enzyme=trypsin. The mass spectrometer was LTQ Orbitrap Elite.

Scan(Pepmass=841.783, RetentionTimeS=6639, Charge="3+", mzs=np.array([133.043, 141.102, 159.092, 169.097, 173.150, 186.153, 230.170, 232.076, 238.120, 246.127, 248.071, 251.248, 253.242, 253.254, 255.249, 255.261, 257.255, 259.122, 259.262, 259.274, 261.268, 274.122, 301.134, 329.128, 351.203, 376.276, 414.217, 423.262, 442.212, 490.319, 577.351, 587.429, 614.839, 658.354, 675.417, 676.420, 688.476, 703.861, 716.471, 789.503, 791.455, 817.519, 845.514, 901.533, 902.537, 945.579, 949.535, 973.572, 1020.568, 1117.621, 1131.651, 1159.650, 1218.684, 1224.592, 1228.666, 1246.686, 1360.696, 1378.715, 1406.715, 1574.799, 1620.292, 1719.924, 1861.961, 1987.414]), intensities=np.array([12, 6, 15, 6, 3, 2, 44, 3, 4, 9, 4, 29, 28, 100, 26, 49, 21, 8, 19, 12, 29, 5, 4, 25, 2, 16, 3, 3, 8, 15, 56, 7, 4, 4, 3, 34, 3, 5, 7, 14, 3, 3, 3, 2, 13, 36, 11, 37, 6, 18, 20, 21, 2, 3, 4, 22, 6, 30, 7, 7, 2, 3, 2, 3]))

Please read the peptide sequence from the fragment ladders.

With a charge of 3+, the precursor at m/z 841.783 amounts to 2522.327 Da as a neutral molecule.

Reading from the C-terminal end, the y series starts at water plus a proton (19.018):
y1 376.276: +357.258 = K(+229.16)
y2 490.319: +114.043 = N
y3 577.351: +87.032 = S
y4 676.420: +99.069 = V
y5 789.503: +113.083 = L/I
y6 949.535: +160.032 = C(+57.02)
y7 1020.568: +71.033 = A
y8 1117.621: +97.053 = P
Remaining mass between the last y ion and MH+: 1405.71 = an unresolved gap

Beginning at a proton (1.007), read the b ions from the N-terminus:
b1 587.429: +586.422 = K(+229.16) with the terminal +229.16
b2 716.471: +129.042 = E
b3 845.514: +129.043 = E
b4 902.537: +57.023 = G
b5 973.572: +71.035 = A
b6 1159.650: +186.078 = W
b7 1246.686: +87.036 = S
b8 1406.715: +160.029 = C(+57.02)
b10 1574.799: +168.084 = maybe A + P; order not shown

It matches (+229.16)-K(+229.16)EEGAWSC(+57.02)PAC(+57.02)LVSNK(+229.16), which is 2522.323 Da by calculation. These steps cannot tell L from I.

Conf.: secure
Assignments: [(133.04, "immonium C(cam)"), (159.09, "immonium W"), (230.17, "tag ion"), (329.13, "int(C(+57.02)PA)"), (376.28, "y(1)+"), (423.26, "b(3)++"), (442.21, "int(PAC(+57.02)L)"), (490.32, "y(2)+"), (577.35, "y(3)+"), (587.43, "b(1)+"), (614.84, "b(7)-H2O++"), (676.42, "y(4)+"), (688.48, "a(2)+"), (703.86, "b(8)++"), (716.47, "b(2)+"), (789.50, "y(5)+"), (817.52, "a(3)+"), (845.51, "b(3)+"), (902.54, "b(4)+"), (945.58, "a(5)+"), (949.54, "y(6)+"), (973.57, "b(5)+"), (1020.57, "y(7)+"), (1117.62, "y(8)+"), (1131.65, "a(6)+"), (1159.65, "b(6)+"), (1218.68, "a(7)+"), (1228.67, "b(7)-H2O+"), (1246.69, "b(7)+"), (1378.72, "a(8)+"), (1406.72, "b(8)+"), (1574.80, "b(10)+")]